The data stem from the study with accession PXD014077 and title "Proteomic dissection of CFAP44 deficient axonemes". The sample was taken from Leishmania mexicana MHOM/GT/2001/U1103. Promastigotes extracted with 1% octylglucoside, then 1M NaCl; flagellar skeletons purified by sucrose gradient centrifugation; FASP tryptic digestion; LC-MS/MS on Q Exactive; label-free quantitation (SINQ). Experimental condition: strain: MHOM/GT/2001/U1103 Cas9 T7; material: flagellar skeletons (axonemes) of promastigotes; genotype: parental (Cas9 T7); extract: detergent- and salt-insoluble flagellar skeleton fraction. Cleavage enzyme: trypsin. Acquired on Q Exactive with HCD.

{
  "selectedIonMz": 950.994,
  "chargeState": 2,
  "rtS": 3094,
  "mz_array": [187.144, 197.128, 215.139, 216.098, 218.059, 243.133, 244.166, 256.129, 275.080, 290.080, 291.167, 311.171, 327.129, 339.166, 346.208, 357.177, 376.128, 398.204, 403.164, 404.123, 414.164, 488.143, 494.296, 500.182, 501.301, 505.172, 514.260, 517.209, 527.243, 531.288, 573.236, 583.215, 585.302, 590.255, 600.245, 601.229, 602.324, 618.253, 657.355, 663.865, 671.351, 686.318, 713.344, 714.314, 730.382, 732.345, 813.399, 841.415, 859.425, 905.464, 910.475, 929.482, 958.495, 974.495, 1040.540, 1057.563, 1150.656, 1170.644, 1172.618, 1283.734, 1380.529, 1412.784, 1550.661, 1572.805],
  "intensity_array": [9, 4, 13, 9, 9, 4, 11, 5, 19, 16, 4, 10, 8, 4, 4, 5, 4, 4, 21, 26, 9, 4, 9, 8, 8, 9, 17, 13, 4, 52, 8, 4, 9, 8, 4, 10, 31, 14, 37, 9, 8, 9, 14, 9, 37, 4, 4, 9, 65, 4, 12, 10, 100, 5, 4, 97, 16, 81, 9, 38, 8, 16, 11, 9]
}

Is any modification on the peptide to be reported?
Yes. Modification(s): carbamidomethylation on C4.

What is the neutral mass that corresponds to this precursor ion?
That works out to 1899.973 Da: (m/z − 1.00728) × 2.

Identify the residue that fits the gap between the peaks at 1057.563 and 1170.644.
A residue mass of 113.084, that of leucine or isoleucine (L/I), matches the observed gap of 113.081.

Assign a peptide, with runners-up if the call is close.
LTNC[+57.0215]ELLVVEQAPSATR
Confidence: confident, 99%

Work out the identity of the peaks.
mz,ion
958.495,y9
1057.563,y10
1170.644,y11
859.425,y8
531.288,y5
1283.734,y12
730.382,y7
602.324,y6
404.123,internal NC[+57.0215]E
403.164,internal C[+57.0215]EL
275.080,internal NC[+57.0215]
514.260,y5-NH3
1412.784,y13
290.080,internal C[+57.0215]E
618.253,b5
215.139,b2
517.209,internal NC[+57.0215]EL
601.229,b5-NH3
311.171,b3-H2O
1572.805,y14
841.415,y8-H2O
187.144,a2
585.302,y6-NH3
216.098,internal TN
714.314,b6-NH3
505.172,internal TNC[+57.0215]E
590.255,a5
256.129,internal APS
357.177,internal VEQ
197.128,b2-H2O
600.245,b5-H2O
376.128,internal TNC[+57.0215]
339.166,internal VEQ-H2O
1040.540,y10-NH3
243.133,internal EL

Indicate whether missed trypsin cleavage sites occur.
Zero.